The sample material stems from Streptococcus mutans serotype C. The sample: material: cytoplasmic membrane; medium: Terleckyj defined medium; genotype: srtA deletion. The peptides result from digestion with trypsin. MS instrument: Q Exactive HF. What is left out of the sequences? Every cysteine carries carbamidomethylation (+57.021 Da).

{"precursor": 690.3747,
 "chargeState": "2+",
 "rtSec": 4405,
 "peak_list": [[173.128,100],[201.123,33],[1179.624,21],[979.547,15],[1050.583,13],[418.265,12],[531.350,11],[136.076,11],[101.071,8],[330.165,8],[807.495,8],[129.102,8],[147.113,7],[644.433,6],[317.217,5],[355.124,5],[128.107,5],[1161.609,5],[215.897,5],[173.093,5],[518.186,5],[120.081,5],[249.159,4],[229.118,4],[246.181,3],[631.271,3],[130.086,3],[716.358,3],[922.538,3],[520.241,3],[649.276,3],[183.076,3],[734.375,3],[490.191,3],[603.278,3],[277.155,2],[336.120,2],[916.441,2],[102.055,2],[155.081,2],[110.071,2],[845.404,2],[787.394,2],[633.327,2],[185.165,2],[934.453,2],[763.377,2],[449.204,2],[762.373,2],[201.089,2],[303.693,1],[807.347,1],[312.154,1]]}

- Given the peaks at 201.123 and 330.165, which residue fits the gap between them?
  The gap amounts to 129.042; the matching residue is glutamate (E) at residue mass 129.043.

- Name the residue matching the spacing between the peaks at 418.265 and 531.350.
  The two peaks differ by 113.085; this matches leucine or isoleucine (L/I), residue mass 113.084.

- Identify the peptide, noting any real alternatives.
  1. TVEAGDYLLTAVK (confidence 99%)

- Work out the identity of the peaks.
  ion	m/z
imm(E)	102.06
y1-H2O	129.10
y1-NH3	130.09
imm(Y)	136.08
y1	147.11
internal-TA-H2O	155.08
internal-TA	173.09
a2	173.13
internal-EA-H2O	183.08
internal-EA	201.09
b2	201.12
internal-VE	229.12
y2	246.18
internal-YL-CO	249.16
internal-YL	277.16
b3-H2O	312.15
y3	317.22
b3	330.17
internal-GDY	336.12
y4	418.27
internal-GDYL	449.20
y5	531.35
y6	644.43
y7	807.50
y9	979.55
y10	1050.58
y11-H2O	1161.61
y11	1179.62

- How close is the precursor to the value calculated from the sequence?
  The theoretical value, m/z 690.3745, yields a relative error of +0.3 ppm.